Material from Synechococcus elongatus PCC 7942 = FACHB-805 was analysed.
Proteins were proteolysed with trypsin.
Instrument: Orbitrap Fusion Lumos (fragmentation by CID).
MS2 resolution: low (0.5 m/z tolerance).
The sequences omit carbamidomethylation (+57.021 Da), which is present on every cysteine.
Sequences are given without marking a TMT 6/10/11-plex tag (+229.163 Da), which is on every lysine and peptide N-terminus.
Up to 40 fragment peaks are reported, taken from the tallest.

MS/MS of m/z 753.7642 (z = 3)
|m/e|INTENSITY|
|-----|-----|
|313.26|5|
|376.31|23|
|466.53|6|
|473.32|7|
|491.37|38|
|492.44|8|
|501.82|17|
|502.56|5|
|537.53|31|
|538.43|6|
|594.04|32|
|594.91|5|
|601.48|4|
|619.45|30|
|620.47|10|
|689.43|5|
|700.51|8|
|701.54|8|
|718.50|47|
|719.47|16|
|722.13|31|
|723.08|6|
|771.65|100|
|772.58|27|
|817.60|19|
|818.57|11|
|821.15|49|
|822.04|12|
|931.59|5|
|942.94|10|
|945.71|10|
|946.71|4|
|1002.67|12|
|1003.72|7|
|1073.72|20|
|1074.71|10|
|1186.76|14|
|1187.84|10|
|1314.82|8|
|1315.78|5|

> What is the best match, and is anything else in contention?
- TGMLADLAALQQVVQDK | confident

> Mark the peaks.
b13++ = 771.65 | b14++ = 821.15 | y4 = 718.50 | y2 = 491.37 | y8++ or b10++ = 594.04 | b12++ = 722.13 | b9++ = 537.53 | y3 = 619.45 | y1 = 376.31 | y7 or b9 = 1073.72 | y5 = 817.60 | b8++ = 501.82 | y4 M+1 = 719.47 | y8 or b10 = 1186.76 | b8 = 1002.67 | b16++ = 942.94 | y6 = 945.71 | y3 M+1 = 620.47 | y2 M+1 = 492.44 | b11 = 1314.82 | y4-H2O = 700.51 | b8 M+1 = 1003.72 | b7++ = 466.53 | b7 = 931.59 | b11 M+1 = 1315.78 | y6 M+1 = 946.71 | y3-H2O = 601.48